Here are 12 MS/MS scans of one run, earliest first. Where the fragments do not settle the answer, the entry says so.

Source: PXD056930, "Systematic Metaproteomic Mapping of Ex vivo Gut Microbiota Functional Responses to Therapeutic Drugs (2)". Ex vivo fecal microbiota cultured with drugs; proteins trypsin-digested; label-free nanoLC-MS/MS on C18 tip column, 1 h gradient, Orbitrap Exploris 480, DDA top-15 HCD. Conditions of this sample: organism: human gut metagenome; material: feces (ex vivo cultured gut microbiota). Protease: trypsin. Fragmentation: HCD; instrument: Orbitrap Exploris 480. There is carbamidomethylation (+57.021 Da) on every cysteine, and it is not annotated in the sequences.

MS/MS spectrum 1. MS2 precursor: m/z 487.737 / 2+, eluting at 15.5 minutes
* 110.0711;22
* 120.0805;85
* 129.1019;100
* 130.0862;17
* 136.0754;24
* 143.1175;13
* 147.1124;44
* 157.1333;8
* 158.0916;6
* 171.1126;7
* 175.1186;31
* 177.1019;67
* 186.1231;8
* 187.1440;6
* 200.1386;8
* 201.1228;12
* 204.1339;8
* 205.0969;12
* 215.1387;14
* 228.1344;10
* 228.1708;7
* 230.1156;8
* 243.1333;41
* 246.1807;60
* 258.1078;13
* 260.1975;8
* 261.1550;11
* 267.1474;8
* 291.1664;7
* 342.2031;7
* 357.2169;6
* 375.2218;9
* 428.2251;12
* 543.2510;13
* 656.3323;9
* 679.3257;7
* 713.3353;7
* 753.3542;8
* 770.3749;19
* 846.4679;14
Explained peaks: y1-H2O = 129.1019; F immonium = 120.0805; a2 = 177.1019; y1 = 147.1124; H immonium = 110.0711; y7 = 770.3749; y1-NH3 = 130.0862; y5 = 543.2510; b2 = 205.0969; y4 = 428.2251; int NL = 228.1344; y6 = 656.3323; y7-NH3 = 753.3542; int NL-CO = 200.1386; y2-H2O = 186.1231; y2 = 204.1339; y3 = 291.1664
Candidate: GFNLDHSGK (uncertain); or GFNIDHSGK (uncertain)

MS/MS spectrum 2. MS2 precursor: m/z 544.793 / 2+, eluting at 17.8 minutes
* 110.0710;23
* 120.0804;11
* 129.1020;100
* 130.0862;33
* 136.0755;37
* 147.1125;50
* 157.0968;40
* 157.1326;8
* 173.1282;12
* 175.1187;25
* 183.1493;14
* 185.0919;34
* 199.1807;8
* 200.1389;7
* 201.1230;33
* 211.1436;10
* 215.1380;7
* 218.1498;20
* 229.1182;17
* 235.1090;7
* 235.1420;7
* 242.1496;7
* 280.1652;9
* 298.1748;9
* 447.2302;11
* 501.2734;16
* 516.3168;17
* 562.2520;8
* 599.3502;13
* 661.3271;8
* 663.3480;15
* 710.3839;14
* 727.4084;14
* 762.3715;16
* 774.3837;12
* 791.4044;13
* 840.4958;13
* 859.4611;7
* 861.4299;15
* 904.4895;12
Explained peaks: y1-H2O = 129.1020; y1 = 147.1125; a2 = 157.0968; b2 = 185.0919; y1-NH3 = 130.0862; y2-NH3 = 201.1230; y2 = 218.1498; y6 = 516.3168; y10++ = 501.2734; y7 = 663.3480; int PL-CO = 183.1493; y8-CH4SO = 727.4084; y7-CH4SO = 599.3502; y9-CH4SO = 840.4958; y8 = 791.4044; y9 = 904.4895; y8-NH3 = 774.3837; int PL = 211.1436; b3 = 298.1748; b3-H2O = 280.1652; y2-H2O = 200.1389; int LQ = 242.1496
Candidate: SPLQM[Oxidation]GGALAK (secure)

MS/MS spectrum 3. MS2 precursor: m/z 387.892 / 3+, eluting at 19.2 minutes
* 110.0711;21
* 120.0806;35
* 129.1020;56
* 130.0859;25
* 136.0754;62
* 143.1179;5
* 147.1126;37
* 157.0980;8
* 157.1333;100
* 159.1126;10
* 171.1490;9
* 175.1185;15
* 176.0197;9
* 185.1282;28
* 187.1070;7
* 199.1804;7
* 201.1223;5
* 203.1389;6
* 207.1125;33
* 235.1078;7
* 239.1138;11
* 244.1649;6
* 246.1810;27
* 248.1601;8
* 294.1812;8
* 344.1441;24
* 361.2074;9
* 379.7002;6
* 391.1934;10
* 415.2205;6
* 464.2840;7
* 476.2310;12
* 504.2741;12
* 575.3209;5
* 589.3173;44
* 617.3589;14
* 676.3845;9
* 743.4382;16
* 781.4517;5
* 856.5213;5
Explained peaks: Y immonium = 136.0754; y1-H2O = 129.1020; y1 = 147.1126; a2 = 207.1125; y1-NH3 = 130.0859; y6 = 743.4382; b6 = 676.3845; b2 = 235.1078; y8++ = 464.2840; y7 = 856.5213
Candidate: AYAITRPIEK (secure)

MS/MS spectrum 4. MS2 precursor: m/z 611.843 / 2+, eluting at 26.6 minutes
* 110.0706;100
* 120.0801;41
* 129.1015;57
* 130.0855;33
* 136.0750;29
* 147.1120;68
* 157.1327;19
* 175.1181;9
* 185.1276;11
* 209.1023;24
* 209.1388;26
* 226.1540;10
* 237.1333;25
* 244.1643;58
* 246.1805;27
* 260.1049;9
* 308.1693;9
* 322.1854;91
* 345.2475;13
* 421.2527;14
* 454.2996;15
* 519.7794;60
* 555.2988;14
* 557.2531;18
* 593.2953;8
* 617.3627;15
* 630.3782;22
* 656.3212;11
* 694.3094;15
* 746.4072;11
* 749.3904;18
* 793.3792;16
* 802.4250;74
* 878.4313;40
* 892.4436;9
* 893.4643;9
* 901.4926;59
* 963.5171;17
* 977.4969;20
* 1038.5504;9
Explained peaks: H immonium = 110.0706; b3 = 322.1854; y8 = 802.4250; y1 = 147.1120; y10++ = 519.7794; y9 = 901.4926; y1-H2O = 129.1015; b9 = 878.4313; y1-NH3 = 130.0855; y2 = 246.1805; int HV-CO = 209.1388; int HV = 237.1333; int AH = 209.1023; y6 = 630.3782; b10 = 977.4969; a2 = 157.1327; y11++ = 555.2988; b4 = 421.2527; y3 = 345.2475; b2 = 185.1276; y10 = 1038.5504; int AHV = 308.1693; b6 = 593.2953
Candidate: IAHVGDLGDVVK (secure)

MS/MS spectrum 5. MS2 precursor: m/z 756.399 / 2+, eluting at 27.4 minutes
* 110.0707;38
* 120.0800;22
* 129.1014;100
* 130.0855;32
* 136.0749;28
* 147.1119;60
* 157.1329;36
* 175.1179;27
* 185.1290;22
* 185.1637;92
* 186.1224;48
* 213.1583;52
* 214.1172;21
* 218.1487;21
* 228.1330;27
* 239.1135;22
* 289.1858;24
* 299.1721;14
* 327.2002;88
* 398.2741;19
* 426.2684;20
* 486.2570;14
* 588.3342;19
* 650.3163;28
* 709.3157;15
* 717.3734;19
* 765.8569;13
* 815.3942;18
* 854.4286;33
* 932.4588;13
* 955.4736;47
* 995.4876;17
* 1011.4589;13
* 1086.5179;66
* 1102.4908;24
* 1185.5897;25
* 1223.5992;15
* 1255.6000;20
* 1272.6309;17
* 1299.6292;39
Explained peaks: y1-H2O = 129.1014; a2 = 185.1637; b3 = 327.2002; y10 = 1086.5179; y1 = 147.1119; b2 = 213.1583; int NV-CO = 186.1224; y9 = 955.4736; y12 = 1299.6292; H immonium = 110.0707; int AL-CO = 157.1329; y8 = 854.4286; y1-NH3 = 130.0855; y12++ = 650.3163; int IN = 228.1330; y11 = 1185.5897; y3 = 289.1858; int TH = 239.1135; int AL = 185.1290; y2 = 218.1487; int NV = 214.1172; b4 = 426.2684; y7 = 717.3734; a4 = 398.2741; y6 = 588.3342; b9 = 995.4876; b11 = 1223.5992
Candidate: VINVMTHEALDAAK (secure)

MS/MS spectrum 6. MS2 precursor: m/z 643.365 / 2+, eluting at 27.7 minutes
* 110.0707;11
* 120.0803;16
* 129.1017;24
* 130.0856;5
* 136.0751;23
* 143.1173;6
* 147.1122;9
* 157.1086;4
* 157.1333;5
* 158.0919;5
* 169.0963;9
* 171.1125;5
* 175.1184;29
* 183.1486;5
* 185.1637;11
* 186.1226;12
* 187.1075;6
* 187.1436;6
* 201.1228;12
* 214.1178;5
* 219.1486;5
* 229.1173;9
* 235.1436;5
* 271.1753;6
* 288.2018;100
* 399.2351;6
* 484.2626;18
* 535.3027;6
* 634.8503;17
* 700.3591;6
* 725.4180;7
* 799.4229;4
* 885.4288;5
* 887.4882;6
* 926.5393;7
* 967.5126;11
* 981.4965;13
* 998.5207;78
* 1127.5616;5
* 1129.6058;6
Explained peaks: y2 = 288.2018; b10 = 998.5207; y1 = 175.1184; prec-NH3++ = 634.8503; b10-NH3 = 981.4965; int DL-CO = 201.1228; int DL = 229.1173; int VS-H2O = 169.0963; b7 = 725.4180; y9 = 887.4882; int GL-CO = 143.1173; y7-NH3 = 700.3591; y2-NH3 = 271.1753; y11 = 1129.6058; int VS = 187.1075; b3 = 399.2351; y1-NH3 = 158.0919; int GL = 171.1125; y1-H2O = 157.1086
Candidate: RIEGLGVSADLR (probable)

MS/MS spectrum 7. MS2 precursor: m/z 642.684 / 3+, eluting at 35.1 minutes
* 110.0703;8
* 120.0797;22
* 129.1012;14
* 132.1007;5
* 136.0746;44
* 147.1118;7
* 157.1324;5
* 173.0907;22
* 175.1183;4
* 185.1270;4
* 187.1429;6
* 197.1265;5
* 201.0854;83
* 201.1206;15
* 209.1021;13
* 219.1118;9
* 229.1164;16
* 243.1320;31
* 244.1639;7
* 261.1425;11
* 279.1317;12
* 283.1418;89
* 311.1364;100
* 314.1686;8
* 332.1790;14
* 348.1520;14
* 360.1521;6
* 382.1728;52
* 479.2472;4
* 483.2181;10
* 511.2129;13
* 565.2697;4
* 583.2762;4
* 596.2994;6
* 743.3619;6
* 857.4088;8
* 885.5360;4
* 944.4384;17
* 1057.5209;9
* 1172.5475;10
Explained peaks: b6-H2O++ = 283.1418; F immonium = 120.0797; y1-H2O = 129.1012; b2 = 209.1021; H immonium = 110.0703; y2 = 244.1639; y1 = 147.1118; int PFD = 360.1521; b6-H2O = 565.2697; y8 = 885.5360; b6 = 583.2762
Candidate: AHTTATPFDVTGLKELPK (probable)

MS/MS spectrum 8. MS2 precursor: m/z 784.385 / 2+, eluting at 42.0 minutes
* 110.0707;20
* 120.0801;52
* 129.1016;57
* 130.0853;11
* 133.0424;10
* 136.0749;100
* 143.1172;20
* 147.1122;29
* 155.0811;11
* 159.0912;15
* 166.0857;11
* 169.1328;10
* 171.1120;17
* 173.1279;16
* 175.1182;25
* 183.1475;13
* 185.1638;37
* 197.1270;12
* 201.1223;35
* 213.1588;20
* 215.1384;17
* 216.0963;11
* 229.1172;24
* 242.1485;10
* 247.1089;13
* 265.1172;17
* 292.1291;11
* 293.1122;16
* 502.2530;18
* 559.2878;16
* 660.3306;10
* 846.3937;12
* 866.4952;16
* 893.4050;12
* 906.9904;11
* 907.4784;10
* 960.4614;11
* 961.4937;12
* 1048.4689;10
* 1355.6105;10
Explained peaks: Y immonium = 136.0749; y1-H2O = 129.1016; a2 = 185.1638; y1 = 147.1122; b2 = 213.1588; y8 = 893.4050; y1-NH3 = 130.0853; y12 = 1355.6105
Candidate: VIYDAINDVTDAMK (uncertain)

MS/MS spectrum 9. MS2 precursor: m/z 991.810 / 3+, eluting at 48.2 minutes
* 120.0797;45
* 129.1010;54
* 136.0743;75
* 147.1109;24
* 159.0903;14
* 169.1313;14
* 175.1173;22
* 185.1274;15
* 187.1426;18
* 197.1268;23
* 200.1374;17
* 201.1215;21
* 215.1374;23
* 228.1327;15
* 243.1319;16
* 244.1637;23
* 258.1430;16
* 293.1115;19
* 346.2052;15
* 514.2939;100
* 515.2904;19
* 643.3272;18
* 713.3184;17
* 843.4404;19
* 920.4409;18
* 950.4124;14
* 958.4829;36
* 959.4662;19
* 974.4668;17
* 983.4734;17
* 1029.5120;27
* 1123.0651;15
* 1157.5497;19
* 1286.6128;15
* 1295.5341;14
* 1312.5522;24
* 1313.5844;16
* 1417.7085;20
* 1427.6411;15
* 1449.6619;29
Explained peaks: y5 = 514.2939; Y immonium = 136.0743; y1-H2O = 129.1010; F immonium = 120.0797; y9 = 958.4829; y13 = 1449.6619; y10 = 1029.5120; y1 = 147.1109; b11 = 1312.5522; int LE-CO = 215.1374; int SL = 201.1215; y11 = 1157.5497; y8 = 843.4404; int YE = 293.1115; y6 = 643.3272; int KA = 200.1374; b12++ = 713.3184; y2-NH3 = 258.1430; int LE = 243.1319; int NI = 228.1327; y12 = 1286.6128; y3 = 346.2052; b11-NH3 = 1295.5341; b8 = 950.4124
Candidate: EFSEKAEEFTNIVYEQADSLEPAAQK (probable)

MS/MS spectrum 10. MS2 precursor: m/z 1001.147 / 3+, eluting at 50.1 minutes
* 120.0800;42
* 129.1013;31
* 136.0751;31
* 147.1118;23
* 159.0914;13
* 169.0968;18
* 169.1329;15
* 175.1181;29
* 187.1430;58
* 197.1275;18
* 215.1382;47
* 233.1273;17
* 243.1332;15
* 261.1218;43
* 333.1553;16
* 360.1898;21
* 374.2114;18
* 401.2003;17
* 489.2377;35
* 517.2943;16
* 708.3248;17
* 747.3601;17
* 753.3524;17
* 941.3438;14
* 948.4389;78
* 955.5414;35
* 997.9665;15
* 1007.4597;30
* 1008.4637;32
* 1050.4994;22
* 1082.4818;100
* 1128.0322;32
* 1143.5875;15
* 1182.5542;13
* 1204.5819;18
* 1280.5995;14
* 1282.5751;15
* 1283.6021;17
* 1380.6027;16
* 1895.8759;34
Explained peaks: y16++ = 948.4389; a2 = 187.1430; b2 = 215.1382; int PY = 261.1218; F immonium = 120.0800; y8 = 955.5414; y16 = 1895.8759; y19++ = 1128.0322; b9 M+1 = 1008.4637; y1-H2O = 129.1013; Y immonium = 136.0751; b9 = 1007.4597; y1 = 147.1118; int PYV = 360.1898; int AP = 169.0968; b2-H2O = 197.1275; b4 = 401.2003; b7 = 747.3601; int PY-CO = 233.1273; int GFQ = 333.1553; y4 = 517.2943; int LE = 243.1332; y10 = 1143.5875; y17++ = 997.9665; W immonium = 159.0914
Candidate: TLEGFQAPYVPGWDCHGMPIEVQIEK (probable)

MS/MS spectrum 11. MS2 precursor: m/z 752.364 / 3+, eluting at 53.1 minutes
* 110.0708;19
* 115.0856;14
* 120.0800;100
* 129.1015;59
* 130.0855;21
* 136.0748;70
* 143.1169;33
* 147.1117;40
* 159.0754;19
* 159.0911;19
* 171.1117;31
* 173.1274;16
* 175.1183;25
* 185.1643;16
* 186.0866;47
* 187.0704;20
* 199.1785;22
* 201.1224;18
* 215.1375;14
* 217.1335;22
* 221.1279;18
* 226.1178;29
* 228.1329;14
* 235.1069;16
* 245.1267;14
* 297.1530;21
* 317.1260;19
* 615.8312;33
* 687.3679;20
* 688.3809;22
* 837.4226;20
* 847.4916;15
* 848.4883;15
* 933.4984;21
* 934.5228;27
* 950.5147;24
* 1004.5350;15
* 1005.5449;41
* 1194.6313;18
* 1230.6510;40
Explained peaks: F immonium = 120.0800; y1-H2O = 129.1015; b2 = 186.0866; y1 = 147.1117; y8 = 950.5147; y1-NH3 = 130.0855; y7 = 837.4226; b3 = 317.1260; y10 = 1194.6313
Candidate: GQMVNGICSNPFLEEAFLTK (probable)

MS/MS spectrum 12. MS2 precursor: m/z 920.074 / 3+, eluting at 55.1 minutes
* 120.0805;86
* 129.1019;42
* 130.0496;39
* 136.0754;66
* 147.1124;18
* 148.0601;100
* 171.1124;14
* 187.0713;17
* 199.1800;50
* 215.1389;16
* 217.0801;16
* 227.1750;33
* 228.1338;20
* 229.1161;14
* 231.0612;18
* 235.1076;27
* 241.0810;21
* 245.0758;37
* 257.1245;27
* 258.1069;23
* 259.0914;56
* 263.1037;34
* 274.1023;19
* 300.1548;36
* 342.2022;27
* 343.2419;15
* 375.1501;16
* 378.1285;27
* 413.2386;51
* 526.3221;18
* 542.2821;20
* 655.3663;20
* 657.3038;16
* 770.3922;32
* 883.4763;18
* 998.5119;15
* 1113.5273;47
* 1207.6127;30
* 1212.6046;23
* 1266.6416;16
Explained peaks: y1 = 148.0601; F immonium = 120.0805; Y immonium = 136.0754; y2-H2O = 259.0914; b4 = 413.2386; a2 = 199.1800; b10 = 1113.5273; y1-H2O = 130.0496; int ED = 245.0758; int IDA = 300.1548; int DF = 263.1037; b2 = 227.1750; b7 = 770.3922; int QQ = 257.1245; b3 = 342.2022; int DFD = 378.1285; int DF-CO = 235.1076; b11 = 1212.6046; b6 = 655.3663; int VQ = 228.1338; int SAD = 274.1023; b5 = 526.3221; b8 = 883.4763; int DD = 231.0612; int DA = 187.0713; int ED-CO = 217.0801; int TSAD = 375.1501; b9 = 998.5119; int ID = 229.1161
Candidate: LIDALEDLDDVQQVYTSADFDDEE (probable)